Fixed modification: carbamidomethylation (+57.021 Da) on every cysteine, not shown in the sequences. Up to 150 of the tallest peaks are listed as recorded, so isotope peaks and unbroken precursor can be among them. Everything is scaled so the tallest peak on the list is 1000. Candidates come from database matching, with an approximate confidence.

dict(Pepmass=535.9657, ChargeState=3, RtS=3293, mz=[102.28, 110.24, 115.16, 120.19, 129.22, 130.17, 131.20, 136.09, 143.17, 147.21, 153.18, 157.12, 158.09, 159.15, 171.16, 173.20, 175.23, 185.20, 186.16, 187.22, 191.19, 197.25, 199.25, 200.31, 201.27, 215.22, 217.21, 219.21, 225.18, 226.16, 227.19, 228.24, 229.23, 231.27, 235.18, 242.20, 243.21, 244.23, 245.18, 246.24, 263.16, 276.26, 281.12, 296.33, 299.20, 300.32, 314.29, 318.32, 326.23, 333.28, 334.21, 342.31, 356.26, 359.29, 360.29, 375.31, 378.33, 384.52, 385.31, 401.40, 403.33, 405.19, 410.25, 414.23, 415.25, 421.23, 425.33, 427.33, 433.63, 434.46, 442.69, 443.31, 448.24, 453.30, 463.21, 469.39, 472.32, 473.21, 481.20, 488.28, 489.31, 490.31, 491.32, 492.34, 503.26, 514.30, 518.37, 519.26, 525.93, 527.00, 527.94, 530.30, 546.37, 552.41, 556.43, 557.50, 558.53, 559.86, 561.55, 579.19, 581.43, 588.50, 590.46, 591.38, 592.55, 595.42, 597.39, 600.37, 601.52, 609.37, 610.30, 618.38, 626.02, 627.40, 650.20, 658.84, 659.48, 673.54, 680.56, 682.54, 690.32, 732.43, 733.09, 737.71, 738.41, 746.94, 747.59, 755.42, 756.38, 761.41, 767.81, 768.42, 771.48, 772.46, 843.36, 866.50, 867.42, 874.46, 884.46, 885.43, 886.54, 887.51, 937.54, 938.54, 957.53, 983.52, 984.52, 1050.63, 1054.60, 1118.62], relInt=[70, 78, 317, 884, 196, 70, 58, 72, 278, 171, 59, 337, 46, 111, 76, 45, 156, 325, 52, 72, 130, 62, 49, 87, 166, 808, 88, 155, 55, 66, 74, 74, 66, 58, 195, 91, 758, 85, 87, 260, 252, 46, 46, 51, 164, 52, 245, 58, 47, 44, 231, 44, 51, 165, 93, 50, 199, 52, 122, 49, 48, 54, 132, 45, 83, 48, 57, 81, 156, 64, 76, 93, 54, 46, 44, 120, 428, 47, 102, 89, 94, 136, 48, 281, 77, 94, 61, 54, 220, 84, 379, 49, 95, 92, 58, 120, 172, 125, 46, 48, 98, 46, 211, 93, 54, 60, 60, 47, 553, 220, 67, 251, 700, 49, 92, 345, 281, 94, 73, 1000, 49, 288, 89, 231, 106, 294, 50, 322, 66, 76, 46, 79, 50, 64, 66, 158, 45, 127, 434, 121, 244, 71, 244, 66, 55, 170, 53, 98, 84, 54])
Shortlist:
* LEIAELAEKHPEVK - very high, 99%
Mods: none
Molecular formula: C72H120N18O23
Explained intensity: 30%
Cleavages seen: 12 of 13
Measured neutral mass: 1604.875 Da
Stretches of unproven order: E8-K9
Fragment annotation: 682.54 -> y12++, 215.22 -> a2, 243.21 -> b2, 626.02 -> y11++, 472.32 -> y4, 746.94 -> y13++, 246.24 -> y2, 937.54 -> y8, 609.37 -> y5, 525.93 -> y9++, 590.46 -> y10++, 129.22 -> y1-H2O, 147.21 -> y1, 866.50 -> y7, 469.39 -> y8++, 1050.63 -> y9, 427.33 -> b4, 110.24 -> Imm-H, 610.30 -> y5 M+1, 938.54 -> y8 M+1, 556.43 -> b5, 225.18 -> b2-H2O, 356.26 -> b3, 375.31 -> y3, 473.21 -> y4 M+1, 867.42 -> y7 M+1

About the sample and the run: Taxon: Salmonella phage SPN3US. Sample details: material: cells; medium: M9CA medium with glucose. Protein digestion was performed with trypsin. Instrument | Orbitrap Fusion Lumos. Fragment m/z values are accurate only to about 0.5.